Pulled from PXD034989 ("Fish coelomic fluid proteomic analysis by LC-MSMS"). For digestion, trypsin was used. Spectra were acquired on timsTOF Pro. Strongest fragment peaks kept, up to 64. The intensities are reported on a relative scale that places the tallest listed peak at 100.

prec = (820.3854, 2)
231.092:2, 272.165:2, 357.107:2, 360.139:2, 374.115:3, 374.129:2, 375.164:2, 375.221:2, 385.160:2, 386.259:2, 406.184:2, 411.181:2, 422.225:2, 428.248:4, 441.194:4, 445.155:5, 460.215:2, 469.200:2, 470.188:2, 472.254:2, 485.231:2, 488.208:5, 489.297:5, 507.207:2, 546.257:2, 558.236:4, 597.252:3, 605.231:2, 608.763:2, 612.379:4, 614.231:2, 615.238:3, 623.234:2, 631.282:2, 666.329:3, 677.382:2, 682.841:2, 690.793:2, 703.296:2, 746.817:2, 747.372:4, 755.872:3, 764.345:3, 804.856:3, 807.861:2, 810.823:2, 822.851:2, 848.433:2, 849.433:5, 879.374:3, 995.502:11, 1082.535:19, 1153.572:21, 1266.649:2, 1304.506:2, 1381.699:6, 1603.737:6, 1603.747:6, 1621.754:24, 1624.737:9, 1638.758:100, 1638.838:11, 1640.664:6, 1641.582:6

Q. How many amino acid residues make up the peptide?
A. Number of residues: 14.

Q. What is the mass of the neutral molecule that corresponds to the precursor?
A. (m/z − 1.00728) × 2 = 1638.756 Da.

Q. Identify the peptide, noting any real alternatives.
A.
1. EEDLASFTEEDVKK	99%

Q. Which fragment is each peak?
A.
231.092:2 unassigned, 272.165:2 unassigned, 357.107:2 unassigned, 360.139:2 TEE internal, 374.115:3 b3, 374.129:2 unassigned, 375.164:2 unassigned, 375.221:2 unassigned, 385.160:2 unassigned, 386.259:2 unassigned, 406.184:2 unassigned, 411.181:2 unassigned, 422.225:2 unassigned, 428.248:4 unassigned, 441.194:4 unassigned, 445.155:5 unassigned, 460.215:2 unassigned, 469.200:2 b4-18, 470.188:2 unassigned, 472.254:2 unassigned, 485.231:2 unassigned, 488.208:5 unassigned, 489.297:5 y4, 507.207:2 FTEE internal, 546.257:2 unassigned, 558.236:4 b5, 597.252:3 unassigned, 605.231:2 unassigned, 608.763:2 unassigned, 612.379:4 unassigned, 614.231:2 unassigned, 615.238:3 unassigned, 623.234:2 unassigned, 631.282:2 unassigned, 666.329:3 unassigned, 677.382:2 unassigned, 682.841:2 y12-17^2+, 690.793:2 unassigned, 703.296:2 unassigned, 746.817:2 unassigned, 747.372:4 unassigned, 755.872:3 y13^2+, 764.345:3 unassigned, 804.856:3 unassigned, 807.861:2 unassigned, 810.823:2 unassigned, 822.851:2 unassigned, 848.433:2 y7, 849.433:5 unassigned, 879.374:3 unassigned, 995.502:11 y8, 1082.535:19 y9, 1153.572:21 y10, 1266.649:2 y11, 1304.506:2 unassigned, 1381.699:6 y12, 1603.737:6 unassigned, 1603.747:6 unassigned, 1621.754:24 unassigned, 1624.737:9 unassigned, 1638.758:100 unassigned, 1638.838:11 unassigned, 1640.664:6 unassigned, 1641.582:6 unassigned